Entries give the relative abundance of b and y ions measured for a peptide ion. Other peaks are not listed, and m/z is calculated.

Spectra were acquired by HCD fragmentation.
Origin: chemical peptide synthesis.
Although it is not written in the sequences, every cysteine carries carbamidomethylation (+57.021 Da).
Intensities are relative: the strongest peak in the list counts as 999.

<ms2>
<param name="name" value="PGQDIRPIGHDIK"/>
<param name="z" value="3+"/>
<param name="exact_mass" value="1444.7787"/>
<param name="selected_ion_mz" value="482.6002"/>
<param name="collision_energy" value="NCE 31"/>
<productMz>147.113 155.081 260.197 283.140 334.180 375.224 390.224 398.167 439.248 467.759 468.275 511.251 524.817 536.288 569.304 582.330 593.802 646.359 650.344 667.352 674.870 779.441 877.489 934.510 1186.596</productMz>
<intensity>706 242 999 170 90 82 13 649 38 15 48 21 685 153 40 90 975 136 35 76 766 70 36 42 7</intensity>
<assignment>"y1" "b2" "y2" "b3" "b6²⁺" "y3" "y7²⁺" "b4" "b8²⁺" "b9²⁺" "y8²⁺" "b5" "y9²⁺" "b10²⁺" "y5" "y10²⁺" "b11²⁺" "y11²⁺" "b12²⁺" "b6" "y12²⁺" "y7" "b8" "b9" "b11"</assignment>
</ms2>

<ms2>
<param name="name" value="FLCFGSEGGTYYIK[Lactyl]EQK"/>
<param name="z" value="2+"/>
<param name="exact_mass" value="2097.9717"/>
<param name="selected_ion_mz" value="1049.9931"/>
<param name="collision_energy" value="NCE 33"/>
<productMz>147.113 261.160 275.171 404.214 604.330 717.414 880.477 1043.541 1144.589 1201.610 1258.631 1387.674 1474.706 1531.728 1678.796</productMz>
<intensity>94 342 175 185 999 378 250 148 78 110 310 117 115 276 80</intensity>
<assignment>"y1" "b2" "y2" "y3" "y4" "y5" "y6" "y7" "y8" "y9" "y10" "y11" "y12" "y13" "y14"</assignment>
</ms2>

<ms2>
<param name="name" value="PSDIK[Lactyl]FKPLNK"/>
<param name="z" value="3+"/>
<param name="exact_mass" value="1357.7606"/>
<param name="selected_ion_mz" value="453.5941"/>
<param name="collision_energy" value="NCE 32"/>
<productMz>131.081 147.113 185.092 236.150 261.156 300.119 300.197 307.163 374.240 413.203 471.293 473.790 493.271 530.332 549.813 587.845 599.388 606.835 613.319 631.361 746.456 760.388 888.483 946.572 1059.656</productMz>
<intensity>137 999 452 124 414 430 106 69 50 335 998 237 116 308 131 315 261 51 397 935 360 128 131 163 42</intensity>
<assignment>"y2²⁺" "y1" "b2" "y4²⁺" "y2" "b3" "y5²⁺" "b5²⁺" "y3" "b4" "y4" "y7²⁺" "b8²⁺" "y8²⁺" "b9²⁺" "y9²⁺" "y5" "b10²⁺" "b5" "y10²⁺" "y6" "b6" "b7" "y7" "y8"</assignment>
</ms2>

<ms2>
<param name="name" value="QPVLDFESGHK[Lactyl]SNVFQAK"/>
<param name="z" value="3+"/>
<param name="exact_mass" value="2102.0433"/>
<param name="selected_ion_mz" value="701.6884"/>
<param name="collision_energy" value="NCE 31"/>
<productMz>147.113 218.150 226.119 247.142 325.187 346.208 438.271 493.277 497.272 565.801 592.345 594.312 637.828 706.388 775.884 793.420 833.397 879.428 889.939 939.473 943.458 978.976 988.000 993.536 1274.649</productMz>
<intensity>641 759 270 11 52 189 65 334 37 172 73 280 427 208 462 771 999 22 329 225 170 65 48 559 48</intensity>
<assignment>"y1" "y2" "b2" "y4²⁺" "b3" "y3" "b4" "y4" "y8²⁺" "y9²⁺" "y5" "y10²⁺" "y11²⁺" "y6" "y13²⁺" "y7" "y14²⁺" "b15²⁺" "y15²⁺" "y16²⁺" "b16²⁺" "b17²⁺" "y17²⁺" "y8" "y11"</assignment>
</ms2>

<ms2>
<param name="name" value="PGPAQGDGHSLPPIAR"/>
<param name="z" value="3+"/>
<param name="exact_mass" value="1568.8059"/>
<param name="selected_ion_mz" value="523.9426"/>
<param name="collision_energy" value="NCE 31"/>
<productMz>155.081 175.119 228.650 246.156 252.134 277.176 409.183 445.764 451.230 452.699 456.293 509.241 553.346 560.299 606.294 659.847 666.430 680.300 698.354 708.373 736.884 753.462 817.359 904.391 947.542 1017.475 1119.591</productMz>
<intensity>363 675 20 51 44 232 125 13 143 294 214 104 999 89 22 120 236 58 22 201 86 241 53 12 76 26 80</intensity>
<assignment>"b2" "y1" "y4²⁺" "y2" "b3" "y5²⁺" "b9²⁺" "y8²⁺" "b5" "b10²⁺" "y4" "b11²⁺" "y5" "y11²⁺" "b13²⁺" "y13²⁺" "y6" "b8" "b15²⁺" "y14²⁺" "y15²⁺" "y7" "b9" "b10" "y9" "b11" "y11"</assignment>
</ms2>

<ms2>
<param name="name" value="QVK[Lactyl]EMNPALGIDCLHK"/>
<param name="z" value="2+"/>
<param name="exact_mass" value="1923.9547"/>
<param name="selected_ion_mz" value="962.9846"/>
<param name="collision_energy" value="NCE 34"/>
<productMz>147.113 228.134 284.172 397.256 428.250 557.293 688.333 802.376 842.419 1368.683</productMz>
<intensity>107 374 843 180 646 999 87 91 211 519</intensity>
<assignment>"y1" "b2" "y2" "y3" "b3" "b4" "b5" "b6" "y7" "b12"</assignment>
</ms2>

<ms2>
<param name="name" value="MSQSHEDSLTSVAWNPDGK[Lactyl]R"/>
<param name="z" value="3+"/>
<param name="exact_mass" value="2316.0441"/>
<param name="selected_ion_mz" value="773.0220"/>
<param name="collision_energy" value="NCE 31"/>
<productMz>175.119 322.672 347.138 379.693 432.257 508.211 547.283 558.735 571.229 601.302 602.251 644.336 687.304 700.272 758.379 815.299 902.331 942.448 944.458 1015.415 1015.496 1114.564 1116.463 1201.596 1203.495 1302.563 1373.600 1559.679 1673.722</productMz>
<intensity>999 185 26 41 272 58 92 145 101 174 64 992 31 90 762 59 120 79 651 45 322 52 107 56 24 10 135 24 11</intensity>
<assignment>"y1" "y5²⁺" "b3" "y6²⁺" "y3" "b9²⁺" "y4" "b10²⁺" "b5" "y10²⁺" "b11²⁺" "y5" "b13²⁺" "b6" "y6" "b7" "b8" "y16²⁺" "y7" "b9" "y8" "y9" "b10" "y10" "b11" "b12" "b13" "b14" "b15"</assignment>
</ms2>

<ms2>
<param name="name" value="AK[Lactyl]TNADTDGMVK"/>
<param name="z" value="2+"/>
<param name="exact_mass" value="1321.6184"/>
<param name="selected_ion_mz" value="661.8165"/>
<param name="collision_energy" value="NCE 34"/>
<productMz>147.113 246.181 272.160 373.208 377.222 434.243 487.251 526.240 549.270 558.288 626.298 650.318 765.345 836.382 946.411 950.425 1051.472 1077.452 1251.589</productMz>
<intensity>126 110 523 176 36 294 24 4 86 29 20 232 212 229 6 368 999 4 4</intensity>
<assignment>"y1" "y2" "b2" "b3" "y3" "y4" "b4" "y10²⁺" "y5" "b5" "y11²⁺" "y6" "y7" "y8" "b9" "y9" "y10" "b10" "y11"</assignment>
</ms2>

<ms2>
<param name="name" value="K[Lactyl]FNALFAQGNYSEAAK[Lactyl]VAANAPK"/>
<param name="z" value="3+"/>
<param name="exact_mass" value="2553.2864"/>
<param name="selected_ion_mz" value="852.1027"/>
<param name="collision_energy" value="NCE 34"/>
<productMz>147.113 244.166 315.203 348.192 397.216 429.246 432.734 435.756 462.235 500.283 525.274 533.272 571.314 571.320 646.356 663.828 670.388 771.865 793.424 842.902 864.461 870.504 941.541 992.520 1012.579 1049.542 1141.621 1163.584 1228.653 1326.648 1391.717 1562.781 1684.797</productMz>
<intensity>304 999 308 344 60 352 70 81 366 479 38 486 918 918 417 169 889 34 403 50 162 551 581 121 568 113 304 124 525 51 92 64 52</intensity>
<assignment>"y1" "y2" "y3" "b2" "b6²⁺" "y4" "b7²⁺" "y8²⁺" "b3" "y5" "b9²⁺" "b4" "y11²⁺" "y6" "b5" "b11²⁺" "y7" "b13²⁺" "b6" "b15²⁺" "b7" "y8" "y9" "b8" "y10" "b9" "y11" "b10" "y12" "b11" "y13" "y15" "b15"</assignment>
</ms2>